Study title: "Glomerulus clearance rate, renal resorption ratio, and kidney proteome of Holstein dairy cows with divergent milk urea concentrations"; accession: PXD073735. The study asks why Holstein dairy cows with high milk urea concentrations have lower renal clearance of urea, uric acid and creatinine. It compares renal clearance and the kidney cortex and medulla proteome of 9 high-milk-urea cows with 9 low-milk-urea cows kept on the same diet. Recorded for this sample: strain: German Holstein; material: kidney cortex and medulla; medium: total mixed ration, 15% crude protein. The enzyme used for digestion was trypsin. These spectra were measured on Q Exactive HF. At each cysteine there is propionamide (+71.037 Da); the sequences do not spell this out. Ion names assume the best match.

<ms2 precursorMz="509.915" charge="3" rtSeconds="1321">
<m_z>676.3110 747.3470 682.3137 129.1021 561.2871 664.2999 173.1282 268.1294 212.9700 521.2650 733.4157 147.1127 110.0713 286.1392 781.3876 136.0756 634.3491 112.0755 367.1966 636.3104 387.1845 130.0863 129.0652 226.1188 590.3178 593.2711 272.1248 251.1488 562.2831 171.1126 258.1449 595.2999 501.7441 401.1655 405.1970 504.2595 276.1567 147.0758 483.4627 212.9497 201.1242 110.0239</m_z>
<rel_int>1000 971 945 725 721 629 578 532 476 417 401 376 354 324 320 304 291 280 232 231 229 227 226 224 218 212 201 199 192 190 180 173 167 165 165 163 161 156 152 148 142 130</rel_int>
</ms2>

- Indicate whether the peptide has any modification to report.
  Yes. To be listed: deamidation on N10.

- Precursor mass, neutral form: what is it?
  1526.723 Da, obtained as 3 × (m/z − 1.00728).

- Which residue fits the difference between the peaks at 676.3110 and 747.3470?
  Peak-to-peak difference 71.0360; matches alanine (A), residue mass 71.0371.

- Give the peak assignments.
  [(147.1127, "y1"), (276.1567, "y2"), (405.1970, "y3"), (504.2595, "y4"), (561.2871, "y5"), (676.3110, "y6"), (747.3470, "y7"), (251.1488, "b2"), (682.3137, "b7"), (781.3876, "b8"), (562.2831, "b12++"), (129.1021, "y1-H2O"), (130.0863, "y1-NH3"), (258.1449, "y2-H2O"), (387.1845, "y3-H2O"), (593.2711, "b6-H2O"), (664.2999, "b7-H2O"), (171.1126, "internal-AV"), (272.1248, "internal-N(deam)GV"), (286.1392, "internal-VAN(deam)"), (401.1655, "internal-N(deam)GVE"), (110.0713, "immonium H")]

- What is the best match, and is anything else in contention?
  LHEGSSAVAN(deam)GVEEK
Confidence: 99%

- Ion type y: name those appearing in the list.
  y1, y2, y3, y4, y5, y6 and y7.

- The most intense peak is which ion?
  At m/z 676.3110: y6, corresponding to the last 6 residues (NGVEEK), charge 1+.

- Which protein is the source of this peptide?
  Septin 9 (SEPTIN9, A0A3Q1MB56), residues 564 to 578.

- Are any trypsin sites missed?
  None were missed.